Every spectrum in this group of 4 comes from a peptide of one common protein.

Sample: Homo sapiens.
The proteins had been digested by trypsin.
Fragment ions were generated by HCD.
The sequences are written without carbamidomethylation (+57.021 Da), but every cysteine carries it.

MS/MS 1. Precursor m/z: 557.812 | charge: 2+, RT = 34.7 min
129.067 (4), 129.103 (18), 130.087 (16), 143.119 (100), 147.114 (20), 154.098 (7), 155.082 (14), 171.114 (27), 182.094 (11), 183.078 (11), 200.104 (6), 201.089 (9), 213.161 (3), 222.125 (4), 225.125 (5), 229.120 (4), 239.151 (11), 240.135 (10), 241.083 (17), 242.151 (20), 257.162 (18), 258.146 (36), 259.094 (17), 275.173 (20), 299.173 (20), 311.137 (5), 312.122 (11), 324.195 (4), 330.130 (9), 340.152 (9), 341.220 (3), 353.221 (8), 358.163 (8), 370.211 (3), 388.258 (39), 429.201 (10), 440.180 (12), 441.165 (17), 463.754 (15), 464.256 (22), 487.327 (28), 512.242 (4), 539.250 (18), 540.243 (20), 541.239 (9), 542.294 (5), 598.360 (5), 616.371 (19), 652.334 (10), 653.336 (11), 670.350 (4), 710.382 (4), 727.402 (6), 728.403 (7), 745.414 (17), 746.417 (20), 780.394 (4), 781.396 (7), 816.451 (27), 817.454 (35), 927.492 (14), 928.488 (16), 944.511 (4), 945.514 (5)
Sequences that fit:
* GIQAEEVLQK 99%
Interpreted peaks: 129.103 y1-H2O, 130.087 y1-NH3, 143.119 a2, 147.114 y1, 171.114 b2, 183.078 internal AE-H2O, 200.104 internal QA, 201.089 internal AE, 213.161 internal VL, 229.120 internal EV, 241.083 internal EE-H2O, 242.151 internal IQ, 257.162 y2-H2O, 258.146 y2-NH3, 259.094 internal EE, 275.173 y2, 299.173 b3, 312.122 internal AEE-H2O, 330.130 internal AEE, 340.152 internal EEV-H2O, 341.220 internal VLQ, 358.163 internal EEV, 370.211 b4, 388.258 y3, 429.201 internal AEEV, 463.754 y8-H2O^2+, 487.327 y4, 598.360 y5-H2O, 616.371 y5, 727.402 y6-H2O, 745.414 y6, 816.451 y7, 927.492 y8-NH3, 928.488 y8-NH3 M+1, 944.511 y8

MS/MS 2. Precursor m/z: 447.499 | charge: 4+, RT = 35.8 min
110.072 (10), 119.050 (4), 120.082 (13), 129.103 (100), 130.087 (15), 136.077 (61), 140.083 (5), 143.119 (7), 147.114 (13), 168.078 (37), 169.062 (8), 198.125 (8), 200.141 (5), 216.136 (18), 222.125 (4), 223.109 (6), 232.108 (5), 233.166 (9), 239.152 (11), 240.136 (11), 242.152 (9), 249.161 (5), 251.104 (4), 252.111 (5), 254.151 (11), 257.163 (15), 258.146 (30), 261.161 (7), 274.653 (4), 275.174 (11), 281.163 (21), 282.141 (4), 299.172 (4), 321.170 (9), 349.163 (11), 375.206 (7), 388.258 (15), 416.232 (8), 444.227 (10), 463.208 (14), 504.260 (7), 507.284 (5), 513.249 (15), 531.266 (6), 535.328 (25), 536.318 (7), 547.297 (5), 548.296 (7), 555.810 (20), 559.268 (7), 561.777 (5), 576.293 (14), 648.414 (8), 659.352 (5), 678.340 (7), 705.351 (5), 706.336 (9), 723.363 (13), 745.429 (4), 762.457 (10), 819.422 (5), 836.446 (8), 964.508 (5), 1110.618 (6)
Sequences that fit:
* QGIYSKPGGHNLFIQK 99%
Interpreted peaks: 110.072 imm. H, 120.082 imm. F, 129.103 y1-H2O, 130.087 y1-NH3, 136.077 imm. Y, 147.114 y1, 168.078 b2-H2O, 169.062 b2-NH3, 198.125 internal SK-H2O, 216.136 internal SK, 223.109 internal YS-CO, 233.166 internal LF-CO, 242.152 internal IQ, 251.104 internal YS, 252.111 internal HN, 257.163 y2-H2O, 258.146 y2-NH3, 261.161 internal LF, 275.174 y2, 281.163 b3-H2O, 299.172 b3, 349.163 internal PGGH, 375.206 internal NLF, 388.258 y3, 444.227 b4-H2O, 463.208 internal PGGHN, 504.260 b10-H2O^2+, 507.284 y9^2+, 535.328 y4, 547.297 y10-NH3^2+, 555.810 y10^2+, 561.777 b11-NH3^2+, 576.293 internal PGGHNL, 648.414 y5, 659.352 b6-H2O, 745.429 y6-NH3, 762.457 y6, 1110.618 y10

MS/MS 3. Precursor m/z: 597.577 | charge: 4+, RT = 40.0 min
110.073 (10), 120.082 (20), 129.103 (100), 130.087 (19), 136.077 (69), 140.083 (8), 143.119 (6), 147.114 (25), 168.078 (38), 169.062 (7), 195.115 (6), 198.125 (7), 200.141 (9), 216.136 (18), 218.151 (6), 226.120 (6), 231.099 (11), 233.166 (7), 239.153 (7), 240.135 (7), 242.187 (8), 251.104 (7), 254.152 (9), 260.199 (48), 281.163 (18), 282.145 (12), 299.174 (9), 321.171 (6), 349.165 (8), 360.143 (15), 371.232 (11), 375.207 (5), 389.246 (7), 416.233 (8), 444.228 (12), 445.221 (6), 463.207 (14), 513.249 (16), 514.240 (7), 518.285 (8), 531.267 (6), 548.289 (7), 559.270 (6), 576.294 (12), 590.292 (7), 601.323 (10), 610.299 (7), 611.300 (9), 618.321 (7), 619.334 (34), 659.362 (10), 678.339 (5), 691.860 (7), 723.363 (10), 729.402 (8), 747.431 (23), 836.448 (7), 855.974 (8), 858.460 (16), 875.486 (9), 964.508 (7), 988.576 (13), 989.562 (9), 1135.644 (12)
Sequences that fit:
* QGIYSKPGGHNLFIQKTEELK 99%
Interpreted peaks: 110.073 imm. H, 120.082 imm. F, 129.103 y1-H2O, 130.087 y1-NH3, 136.077 imm. Y, 147.114 y1, 168.078 b2-H2O, 169.062 b2-NH3, 198.125 internal SK-H2O, 216.136 internal SK, 231.099 internal TE, 242.187 y2-H2O, 251.104 internal YS, 260.199 y2, 281.163 b3-H2O, 282.145 b3-NH3, 299.174 b3, 349.165 internal PGGH, 360.143 internal TEE, 371.232 y3-H2O, 375.207 internal NLF, 389.246 y3, 444.228 b4-H2O, 463.207 internal PGGHN, 518.285 y4, 576.294 internal PGGHNL, 601.323 y5-H2O, 618.321 b12-NH3^2+, 619.334 y5, 659.362 b6-H2O, 747.431 y6, 855.974 y15^2+, 858.460 y7-NH3, 875.486 y7, 988.576 y8, 1135.644 y9

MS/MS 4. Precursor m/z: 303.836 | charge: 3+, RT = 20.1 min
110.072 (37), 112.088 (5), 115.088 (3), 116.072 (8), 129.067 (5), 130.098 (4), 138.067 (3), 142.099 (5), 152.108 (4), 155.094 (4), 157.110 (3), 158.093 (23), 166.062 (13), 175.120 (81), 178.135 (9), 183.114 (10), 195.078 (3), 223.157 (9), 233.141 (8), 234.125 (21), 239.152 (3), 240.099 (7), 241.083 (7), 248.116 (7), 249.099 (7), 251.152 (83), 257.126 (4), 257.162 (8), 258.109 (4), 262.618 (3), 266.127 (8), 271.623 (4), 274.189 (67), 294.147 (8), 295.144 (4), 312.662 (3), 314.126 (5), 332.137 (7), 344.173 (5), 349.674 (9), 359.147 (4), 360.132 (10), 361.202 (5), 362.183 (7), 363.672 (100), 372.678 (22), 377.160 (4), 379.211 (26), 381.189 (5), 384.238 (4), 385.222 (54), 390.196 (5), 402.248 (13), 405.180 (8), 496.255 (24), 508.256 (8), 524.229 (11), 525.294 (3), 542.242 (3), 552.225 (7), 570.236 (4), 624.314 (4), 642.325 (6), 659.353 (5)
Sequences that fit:
* LHQEQVR 99%
Interpreted peaks: 110.072 imm. H, 112.088 imm. R-NH3, 157.110 y1-H2O, 158.093 y1-NH3, 175.120 y1, 223.157 a2, 233.141 b2-H2O, 240.099 internal QE-H2O, 251.152 b2, 257.162 y2-NH3, 258.109 internal QE, 266.127 internal HQ, 274.189 y2, 361.202 b3-H2O, 362.183 b3-NH3, 379.211 b3, 384.238 y3-H2O, 385.222 y3-NH3, 390.196 y6-NH3^2+, 402.248 y3, 508.256 b4, 642.325 y5-NH3, 659.353 y5

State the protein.
Guanylate-binding protein 5 (GBP5, Q96PP8).

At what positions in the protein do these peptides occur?
QGIYSKPGGHNLFIQK (422-437), QGIYSKPGGHNLFIQKTEELK (422-442), GIQAEEVLQK (452-461), LHQEQVR (521-527).

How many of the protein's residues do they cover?
Coverage: 38 of 586 residues, 6%.